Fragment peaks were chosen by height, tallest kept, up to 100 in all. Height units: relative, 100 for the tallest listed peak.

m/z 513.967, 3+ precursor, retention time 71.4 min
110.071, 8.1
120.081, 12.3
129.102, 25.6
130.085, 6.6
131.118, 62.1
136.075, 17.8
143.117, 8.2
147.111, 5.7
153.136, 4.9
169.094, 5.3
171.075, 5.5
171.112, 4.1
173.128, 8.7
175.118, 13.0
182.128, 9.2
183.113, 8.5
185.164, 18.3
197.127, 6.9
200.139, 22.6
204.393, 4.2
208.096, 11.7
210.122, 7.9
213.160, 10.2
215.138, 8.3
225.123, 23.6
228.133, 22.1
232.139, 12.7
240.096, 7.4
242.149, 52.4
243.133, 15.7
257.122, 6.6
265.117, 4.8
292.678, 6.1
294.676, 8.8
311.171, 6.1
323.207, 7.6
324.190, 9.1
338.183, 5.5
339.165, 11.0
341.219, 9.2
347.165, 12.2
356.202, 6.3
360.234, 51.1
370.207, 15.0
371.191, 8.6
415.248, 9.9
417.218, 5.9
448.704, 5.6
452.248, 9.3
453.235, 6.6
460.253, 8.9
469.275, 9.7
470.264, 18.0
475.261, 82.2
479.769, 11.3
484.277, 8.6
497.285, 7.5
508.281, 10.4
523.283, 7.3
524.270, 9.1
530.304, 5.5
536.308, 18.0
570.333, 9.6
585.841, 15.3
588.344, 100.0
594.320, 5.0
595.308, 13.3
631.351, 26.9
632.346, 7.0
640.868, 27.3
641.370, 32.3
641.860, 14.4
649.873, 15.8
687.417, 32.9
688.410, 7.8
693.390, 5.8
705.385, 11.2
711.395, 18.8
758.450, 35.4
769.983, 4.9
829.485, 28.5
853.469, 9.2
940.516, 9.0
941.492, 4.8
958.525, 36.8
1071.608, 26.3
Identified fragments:
129.10,y1-H2O
130.09,y1-NH3
143.12,int. AV-CO
147.11,y1
171.11,int. AV
185.16,int. VI-CO
200.14,int. QV-CO
213.16,int. VI
215.14,int. IE-CO
225.12,b2-NH3
228.13,int. QV
242.15,b2
243.13,int. IE
257.12,int. QQ
294.68,y5++
341.22,int. QVI
360.23,y3
370.21,b3
371.19,int. EAAV
415.25,y8++
452.25,b4-NH3
469.28,b4
475.26,y4
479.77,y9++
508.28,prec-NH3+++
536.31,y10++
585.84,y11++
588.34,y5
640.87,y12-H2O++
641.37,y12-NH3++
649.87,y12++
687.42,y6
693.39,b6-H2O
705.39,y13-NH3++
711.40,b6
758.45,y7
829.49,y8
853.47,b8
940.52,y9-H2O
941.49,y9-NH3
958.53,y9
1071.61,y10
Match: LQQVIEAAVLN[Deamidated]GRK
Match confidence: 99%
Modifications: deamidation on N11
Elemental formula: C67H118N20O21
Intensity explained: 66%
Bond coverage: 11 of 13
Protein match: Ribonuclease J (rnj, A0ABM5LVU7)
Protein's organism: Bacillus atrophaeus
Order not fixed by the main ion series: L1-Q2, G12-R13

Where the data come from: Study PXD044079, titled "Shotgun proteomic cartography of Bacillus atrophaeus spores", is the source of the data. The sample derives from Bacillus atrophaeus ATCC 9372. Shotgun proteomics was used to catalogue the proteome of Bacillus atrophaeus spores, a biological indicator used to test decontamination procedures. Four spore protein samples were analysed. Recorded for this sample: strain: ATCC 9372; material: spores; extract: SDS-PAGE single band, trypsin digest. Proteins were proteolysed with trypsin. Instrument for these spectra: Q Exactive HF.